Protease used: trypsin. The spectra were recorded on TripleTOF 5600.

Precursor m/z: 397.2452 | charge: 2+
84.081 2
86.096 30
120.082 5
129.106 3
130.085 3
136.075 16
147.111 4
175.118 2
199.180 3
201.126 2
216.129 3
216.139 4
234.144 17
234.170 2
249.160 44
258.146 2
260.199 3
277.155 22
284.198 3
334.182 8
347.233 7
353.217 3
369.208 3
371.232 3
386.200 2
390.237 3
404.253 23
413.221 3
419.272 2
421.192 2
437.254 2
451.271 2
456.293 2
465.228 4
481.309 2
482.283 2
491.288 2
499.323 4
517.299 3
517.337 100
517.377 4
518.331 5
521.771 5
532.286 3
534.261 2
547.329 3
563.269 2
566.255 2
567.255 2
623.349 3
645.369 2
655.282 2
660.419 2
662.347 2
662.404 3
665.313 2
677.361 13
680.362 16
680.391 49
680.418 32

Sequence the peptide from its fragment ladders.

For precursor m/z 397.2452 and charge 2+: neutral mass 792.476 Da.

y ions read from the C-terminal end; the starting point is water plus a proton (19.018):
y1 147.111: +128.093 = K
y2 234.144: +87.033 = S
y3 347.233: +113.089 = L/I
y4 404.253: +57.020 = G
y5 517.337: +113.084 = L/I
y6 680.391: +163.054 = Y
Last y ion to whole peptide (MH+): 113.09 = L/I

For the b series, read from the N-terminus and start from a proton (1.007):
b2 277.155: +276.148 = a gap that may be L/I + Y (this step gives no order)
b3 390.237: +113.082 = L/I

The sequence assigned to this spectrum is IYLGLSK, and its computed mass is 792.475 Da. Telling L from I takes more than these masses.

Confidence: 99%
Marked peaks: 84.08 is imm K-NH3, 86.10 is imm L/I, 130.09 is y(1)-NH3, 136.08 is imm Y, 147.11 is y(1), 216.14 is y(2)-H2O, 234.14 is y(2), 249.16 is a(2), 258.15 is int(GLS), 277.16 is b(2), 284.20 is int(LGL), 347.23 is y(3), 390.24 is b(3), 404.25 is y(4), 499.32 is y(5)-H2O, 517.34 is y(5), 680.39 is y(6)